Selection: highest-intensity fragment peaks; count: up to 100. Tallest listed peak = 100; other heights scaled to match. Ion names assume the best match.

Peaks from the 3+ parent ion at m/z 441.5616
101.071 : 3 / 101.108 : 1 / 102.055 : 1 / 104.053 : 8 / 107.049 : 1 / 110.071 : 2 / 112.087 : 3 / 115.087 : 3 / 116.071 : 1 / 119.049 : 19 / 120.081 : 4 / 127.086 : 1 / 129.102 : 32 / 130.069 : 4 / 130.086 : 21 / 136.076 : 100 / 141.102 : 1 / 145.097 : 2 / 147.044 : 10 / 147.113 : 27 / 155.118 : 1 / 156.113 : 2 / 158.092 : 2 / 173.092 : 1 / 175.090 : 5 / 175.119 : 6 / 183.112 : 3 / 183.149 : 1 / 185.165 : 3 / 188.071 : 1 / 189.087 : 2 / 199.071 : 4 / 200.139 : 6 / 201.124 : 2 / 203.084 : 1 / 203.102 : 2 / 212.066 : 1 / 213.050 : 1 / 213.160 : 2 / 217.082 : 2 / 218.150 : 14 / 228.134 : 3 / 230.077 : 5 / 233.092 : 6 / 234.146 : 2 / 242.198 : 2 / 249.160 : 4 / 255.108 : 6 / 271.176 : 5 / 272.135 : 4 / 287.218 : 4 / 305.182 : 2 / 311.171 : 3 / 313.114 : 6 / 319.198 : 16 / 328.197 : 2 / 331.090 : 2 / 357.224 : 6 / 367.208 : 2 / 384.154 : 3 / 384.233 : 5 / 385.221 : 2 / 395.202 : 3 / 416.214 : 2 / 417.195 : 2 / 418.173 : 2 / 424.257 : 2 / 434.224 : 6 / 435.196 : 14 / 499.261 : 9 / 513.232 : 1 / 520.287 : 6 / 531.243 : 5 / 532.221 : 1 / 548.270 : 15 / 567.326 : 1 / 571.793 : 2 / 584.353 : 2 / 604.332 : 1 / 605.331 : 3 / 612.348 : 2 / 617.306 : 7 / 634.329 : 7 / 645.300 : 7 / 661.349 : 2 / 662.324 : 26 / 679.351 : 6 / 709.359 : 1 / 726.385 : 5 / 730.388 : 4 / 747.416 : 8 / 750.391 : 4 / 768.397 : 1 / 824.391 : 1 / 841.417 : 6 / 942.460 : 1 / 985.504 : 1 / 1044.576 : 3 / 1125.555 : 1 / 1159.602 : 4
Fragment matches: y1 +K (147.113), y2 +A (218.150), y3 +T (319.198), y4 +D (434.224), y5 +N (548.270), y6 +I (661.349), y9 +RIN (1044.576), y10 +D (1159.602), b3 +YDR (435.196), b5 +IN (662.324), y1-H2O (129.102), y1-NH3 (130.086), y2-H2O (200.139), y2-NH3 (201.124), y4-H2O (416.214), y5-NH3 (531.243), y10-NH3++ (571.793), b3-NH3 (418.173), b5-NH3 (645.300), a5 (634.329), int(TA-CO) (145.097), int(TA) (173.092), int(DT-CO) (189.087), int(DT-H2O) (199.071), int(DT) (217.082), int(IN) (228.134), int(ND) (230.077), int(DR) (272.135), int(RIN) (384.233), int(DRI) (385.221), int(DRIN) (499.261), immonium K (101.108), immonium R-NH3 (112.087), immonium Y (136.076)
Sequences that fit:
#1 YDRININDTAK [99%]
PTMs: none; Chemical formula: C56H91N17O20; Calculated mass: 1321.6626 Da; Explained intensity: 62%; Bonds covered: 9 of 10; From protein: succinate dehydrogenase (sdhA, A0A0B6AK92); Species: Priestia megaterium

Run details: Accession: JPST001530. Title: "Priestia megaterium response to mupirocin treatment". Sample species: Priestia megaterium NBRC 15308 = ATCC 14581. Proteomic analysis of Priestia megaterium cells on a Q Exactive mass spectrometer. Digested with trypsin. The peptides were measured on Q Exactive.